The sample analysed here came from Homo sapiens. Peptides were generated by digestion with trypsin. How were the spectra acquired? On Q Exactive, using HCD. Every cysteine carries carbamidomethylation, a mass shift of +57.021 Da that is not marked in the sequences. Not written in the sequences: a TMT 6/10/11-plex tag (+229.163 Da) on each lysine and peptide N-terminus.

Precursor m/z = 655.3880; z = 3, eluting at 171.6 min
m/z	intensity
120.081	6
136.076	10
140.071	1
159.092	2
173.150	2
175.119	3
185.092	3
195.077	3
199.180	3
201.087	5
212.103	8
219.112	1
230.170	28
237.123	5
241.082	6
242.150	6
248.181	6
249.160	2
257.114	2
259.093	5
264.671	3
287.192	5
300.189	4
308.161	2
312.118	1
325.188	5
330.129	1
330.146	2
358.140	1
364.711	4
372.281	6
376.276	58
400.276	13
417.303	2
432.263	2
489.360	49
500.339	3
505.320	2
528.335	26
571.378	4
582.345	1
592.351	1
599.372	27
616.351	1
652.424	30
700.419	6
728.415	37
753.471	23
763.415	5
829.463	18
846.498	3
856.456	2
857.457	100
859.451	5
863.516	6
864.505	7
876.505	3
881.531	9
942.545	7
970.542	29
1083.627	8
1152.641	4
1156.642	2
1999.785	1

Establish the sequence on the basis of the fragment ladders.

The precursor appears at m/z 655.3880 with charge 3+; its neutral mass is 1963.142 Da.

y ladder, read from the C-terminal end, beginning with water plus a proton (19.018):
y1 376.276: +357.258 = K(+229.16)
y2 489.360: +113.084 = L/I
y3 652.424: +163.064 = Y
y4 753.471: +101.047 = T
y5 881.531: +128.060 = Q
Intact peptide (MH+) less the final y ion: 1082.62 = a gap, left open

Stepping through the b ions from the N-terminus, beginning from a proton (1.007):
b1 287.192: +286.185 = G with the terminal +229.16
b2 400.276: +113.084 = L/I
b3 528.335: +128.059 = Q
b4 599.372: +71.037 = A
b5 728.415: +129.043 = E
b6 857.457: +129.042 = E
b7 970.542: +113.085 = L/I
b8 1083.627: +113.085 = L/I

The peptide in the match is GIQAEEILQTYLK, at 1963.140 Da by calculation. These steps cannot tell L from I.

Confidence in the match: almost certain, 99%
Assigned peaks: 136.08 is immonium Y, 201.09 is internal AE, 230.17 is tag ion, 241.08 is internal EE-H2O, 242.15 is internal IQ, 259.09 is internal EE, 287.19 is b(1), 312.12 is internal AEE-H2O, 330.13 is internal AEE, 372.28 is a(2), 376.28 is y(1), 400.28 is b(2), 432.26 is y(5)-H2O++, 489.36 is y(2), 500.34 is a(3), 528.34 is b(3), 571.38 is a(4), 582.35 is b(4)-NH3, 599.37 is b(4), 652.42 is y(3), 700.42 is a(5), 728.42 is b(5), 753.47 is y(4), 829.46 is a(6), 857.46 is b(6), 863.52 is y(5)-H2O, 864.51 is y(5)-NH3, 881.53 is y(5), 942.55 is a(7), 970.54 is b(7), 1083.63 is b(8)